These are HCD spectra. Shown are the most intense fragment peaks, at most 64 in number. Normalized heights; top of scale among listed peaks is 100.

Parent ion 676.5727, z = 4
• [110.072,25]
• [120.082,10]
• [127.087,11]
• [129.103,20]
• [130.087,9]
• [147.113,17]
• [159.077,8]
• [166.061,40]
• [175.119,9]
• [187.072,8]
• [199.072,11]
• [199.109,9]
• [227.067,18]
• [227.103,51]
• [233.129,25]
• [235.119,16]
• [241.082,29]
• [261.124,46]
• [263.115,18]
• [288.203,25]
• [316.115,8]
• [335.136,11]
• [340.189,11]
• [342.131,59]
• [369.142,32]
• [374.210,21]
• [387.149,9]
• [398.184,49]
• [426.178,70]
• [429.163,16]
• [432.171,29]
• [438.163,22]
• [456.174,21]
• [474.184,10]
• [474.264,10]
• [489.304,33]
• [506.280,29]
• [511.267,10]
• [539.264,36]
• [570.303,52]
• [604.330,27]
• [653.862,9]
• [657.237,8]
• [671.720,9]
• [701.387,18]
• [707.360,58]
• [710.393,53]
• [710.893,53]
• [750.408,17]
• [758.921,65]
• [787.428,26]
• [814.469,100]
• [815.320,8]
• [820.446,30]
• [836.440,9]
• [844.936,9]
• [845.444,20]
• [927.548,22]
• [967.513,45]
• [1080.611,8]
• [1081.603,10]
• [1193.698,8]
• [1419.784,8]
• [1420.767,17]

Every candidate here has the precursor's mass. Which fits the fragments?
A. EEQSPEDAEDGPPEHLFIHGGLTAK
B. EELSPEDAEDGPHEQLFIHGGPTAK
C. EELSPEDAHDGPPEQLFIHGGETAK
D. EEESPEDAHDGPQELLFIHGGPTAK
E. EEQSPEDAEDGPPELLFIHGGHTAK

Candidate E, EEQSPEDAEDGPPELLFIHGGHTAK. For the b and y ions, the match counts are 12 for A, 2 for B, 1 for C, 1 for D and 16 for E.

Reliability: high, 99%
Ions assigned:
  110.072 Imm-H
  120.082 Imm-F
  129.103 y1-H2O
  130.087 y1-NH3
  147.113 y1
  241.082 b2-H2O
  316.115 internal-EDA
  340.189 internal-PEL
  342.131 internal-PED
  369.142 b3-H2O
  387.149 b3
  429.163 internal-SPED
  456.174 b4-H2O
  474.184 b4
  506.280 y14³⁺
  570.303 y6
  657.237 internal-PEDAED
  701.387 y13-H2O²⁺
  707.360 y7
  710.393 y13²⁺
  710.893 y13²⁺+i
  750.408 y14-NH3²⁺
  758.921 y14²⁺
  787.428 y15²⁺
  815.320 b7
  820.446 y8
  836.440 y16-NH3²⁺
  844.936 y16²⁺
  967.513 y9
  1080.611 y10
  1193.698 y11
  1419.784 y13